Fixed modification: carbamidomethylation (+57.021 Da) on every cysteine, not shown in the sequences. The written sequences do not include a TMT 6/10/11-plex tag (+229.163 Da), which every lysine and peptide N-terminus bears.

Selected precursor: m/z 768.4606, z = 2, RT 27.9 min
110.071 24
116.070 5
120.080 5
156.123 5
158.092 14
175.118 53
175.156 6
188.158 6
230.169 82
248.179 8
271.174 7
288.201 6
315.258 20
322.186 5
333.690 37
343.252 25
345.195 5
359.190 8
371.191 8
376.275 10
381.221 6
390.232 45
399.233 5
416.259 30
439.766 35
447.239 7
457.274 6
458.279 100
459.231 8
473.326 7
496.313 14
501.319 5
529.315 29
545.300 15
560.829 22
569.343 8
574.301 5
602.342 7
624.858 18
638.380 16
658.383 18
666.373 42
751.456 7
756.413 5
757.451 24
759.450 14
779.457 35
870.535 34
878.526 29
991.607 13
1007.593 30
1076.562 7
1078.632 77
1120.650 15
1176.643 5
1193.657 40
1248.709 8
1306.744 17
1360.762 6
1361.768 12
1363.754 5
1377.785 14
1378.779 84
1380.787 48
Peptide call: LDAHLVLEQLR - secure
Molecular formula: C66[13C]4H119N18[15N]O19; Precursor error: +2.1 ppm; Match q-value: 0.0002; From protein: Myosin-11 (MYH11, P10587); Position in protein: 696-706; Species: Gallus gallus; Measured neutral mass: 1534.907 Da
Fragment annotation: 110.071 -> imm(H), 158.092 -> y1-NH3, 175.118 -> y1, 230.169 -> intact tag, 271.174 -> y2-NH3, 288.201 -> y2, 315.258 -> a1, 322.186 -> AHL internal, 343.252 -> b1, 371.191 -> LEQ internal, 390.232 -> b5++, 399.233 -> y3-NH3, 416.259 -> y3, 439.766 -> b6++, 458.279 -> b2, 496.313 -> b7++, 501.319 -> a3, 529.315 -> b3, 545.300 -> y4, 560.829 -> b8++, 624.858 -> b9++, 638.380 -> a4, 658.383 -> y5, 666.373 -> b4, 757.451 -> y6, 759.450 -> precursor-H2O++, 779.457 -> b5, 870.535 -> y7, 878.526 -> b6, 991.607 -> b7, 1007.593 -> y8, 1078.632 -> y9, 1120.650 -> b8, 1193.657 -> y10, 1248.709 -> b9

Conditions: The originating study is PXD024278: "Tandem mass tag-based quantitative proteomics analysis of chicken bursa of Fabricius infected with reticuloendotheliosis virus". Source organism: Gallus gallus. Recorded for this sample: strain: specific-pathogen-free chicken; material: bursa of Fabricius; fraction: 5. The protein sample was treated with trypsin for digestion. Instrument: Q Exactive Plus; fragmentation: HCD.